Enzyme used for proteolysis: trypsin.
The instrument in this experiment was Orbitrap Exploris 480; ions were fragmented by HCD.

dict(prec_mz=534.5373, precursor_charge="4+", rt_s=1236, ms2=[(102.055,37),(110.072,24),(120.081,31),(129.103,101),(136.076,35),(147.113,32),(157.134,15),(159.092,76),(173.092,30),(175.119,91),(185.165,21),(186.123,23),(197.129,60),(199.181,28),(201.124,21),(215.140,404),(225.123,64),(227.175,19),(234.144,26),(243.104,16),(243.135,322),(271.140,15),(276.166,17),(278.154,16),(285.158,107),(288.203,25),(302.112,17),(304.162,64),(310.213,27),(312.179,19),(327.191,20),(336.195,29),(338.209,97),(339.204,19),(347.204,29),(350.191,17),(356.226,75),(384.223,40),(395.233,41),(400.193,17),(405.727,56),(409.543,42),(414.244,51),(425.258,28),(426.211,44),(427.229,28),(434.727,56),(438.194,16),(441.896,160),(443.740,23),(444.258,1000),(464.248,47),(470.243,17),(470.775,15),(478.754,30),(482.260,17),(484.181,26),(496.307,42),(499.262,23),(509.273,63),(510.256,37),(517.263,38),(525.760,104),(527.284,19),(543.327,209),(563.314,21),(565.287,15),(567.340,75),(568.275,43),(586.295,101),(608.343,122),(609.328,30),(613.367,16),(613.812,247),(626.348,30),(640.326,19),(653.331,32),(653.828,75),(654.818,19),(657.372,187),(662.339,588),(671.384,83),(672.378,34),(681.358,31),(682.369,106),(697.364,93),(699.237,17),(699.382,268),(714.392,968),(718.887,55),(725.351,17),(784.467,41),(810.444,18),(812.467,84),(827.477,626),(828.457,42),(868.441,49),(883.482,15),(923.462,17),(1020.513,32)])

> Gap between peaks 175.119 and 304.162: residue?
The spacing comes out at 129.043. That corresponds to glutamate (E), residue mass 129.043.

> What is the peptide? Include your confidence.
GRDAVSLLPPQDRTPVEER (very high)

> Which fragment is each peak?
immonium E at 102.055, y1 at 175.119, y2 at 304.162, b7(2+) at 350.191, b4 at 400.193, y10(3+) at 409.543, y11(3+) at 441.896, y7(2+) at 443.740, b5 at 499.262, y9(2+) at 565.287, b6 at 586.295, y10(2+) at 613.812, y11-H2O(2+) at 653.331, y11-NH3(2+) at 653.828, y11(2+) at 662.339, a7 at 671.384, b7 at 699.382, y12(2+) at 718.887, a8 at 784.467, b8 at 812.467
Likely also present: ELLGNVPATR, 2+, precursor 535.31. Ions: b2 at 243.135, y2 at 276.166, y3 at 347.204, y4 at 444.258, b5 at 527.284, y5 at 543.327, y6 at 657.372, y7 at 714.392, y8 at 827.477